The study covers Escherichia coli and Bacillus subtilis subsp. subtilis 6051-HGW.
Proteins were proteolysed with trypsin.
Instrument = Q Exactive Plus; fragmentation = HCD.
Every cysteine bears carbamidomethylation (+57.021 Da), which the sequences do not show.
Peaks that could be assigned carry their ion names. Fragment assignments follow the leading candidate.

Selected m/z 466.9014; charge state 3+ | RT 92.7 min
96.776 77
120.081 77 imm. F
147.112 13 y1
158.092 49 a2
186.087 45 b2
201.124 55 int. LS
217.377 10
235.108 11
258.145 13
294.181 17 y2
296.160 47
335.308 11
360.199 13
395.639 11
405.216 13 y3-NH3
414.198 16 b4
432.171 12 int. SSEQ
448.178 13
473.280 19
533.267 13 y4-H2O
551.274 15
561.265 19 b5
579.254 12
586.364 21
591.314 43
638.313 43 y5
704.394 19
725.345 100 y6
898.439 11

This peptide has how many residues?
Peptide length = 12 residues.

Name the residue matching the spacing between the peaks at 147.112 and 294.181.
The gap amounts to 147.069; the matching residue is phenylalanine (F) at residue mass 147.068.

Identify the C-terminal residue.
K (lysine).

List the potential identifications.
1. NALDFLSSEQFK, probability 99%